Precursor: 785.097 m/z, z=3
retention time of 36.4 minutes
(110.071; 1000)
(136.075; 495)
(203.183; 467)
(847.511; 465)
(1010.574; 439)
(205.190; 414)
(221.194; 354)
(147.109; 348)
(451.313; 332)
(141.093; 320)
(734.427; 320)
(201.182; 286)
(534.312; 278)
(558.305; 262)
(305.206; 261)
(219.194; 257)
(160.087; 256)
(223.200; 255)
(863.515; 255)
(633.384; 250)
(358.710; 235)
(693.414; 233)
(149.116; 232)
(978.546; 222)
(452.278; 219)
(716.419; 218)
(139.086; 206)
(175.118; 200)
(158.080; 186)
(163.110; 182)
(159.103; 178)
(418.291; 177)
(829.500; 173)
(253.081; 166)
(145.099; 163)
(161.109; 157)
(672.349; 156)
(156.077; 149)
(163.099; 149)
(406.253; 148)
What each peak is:
y1	451.31
y3	693.41
y5	863.52
y6	978.55
y7 2+	558.31
y9 2+	672.35
b1	406.25
b2	534.31
b3	633.38
b4	734.43
b5	847.51
b6	1010.57
b4-H2O	716.42
b5-H2O	829.50
imm. H	110.07
imm. Y	136.08
Likeliest peptide: (+304.21)-TQVTLYPMHDGLNQK(+304.21)
Confidence: 99%
Explained intensity: 47%; Cleavages seen: 11 of 14; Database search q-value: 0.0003; Protein match: Peptidase M60 domain-containing protein (C7M84_018878, A0A423SGB9); Protein's organism: Penaeus vannamei; Observed mass: 2352.269 Da

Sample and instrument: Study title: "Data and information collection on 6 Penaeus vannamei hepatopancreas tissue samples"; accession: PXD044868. Species of origin: Penaeus vannamei. Sample details: material: hepatopancreas; treatment: white spot syndrome virus infection; time: 12 h post infection. Digestion enzyme: trypsin. Acquisition was done on Q Exactive HF.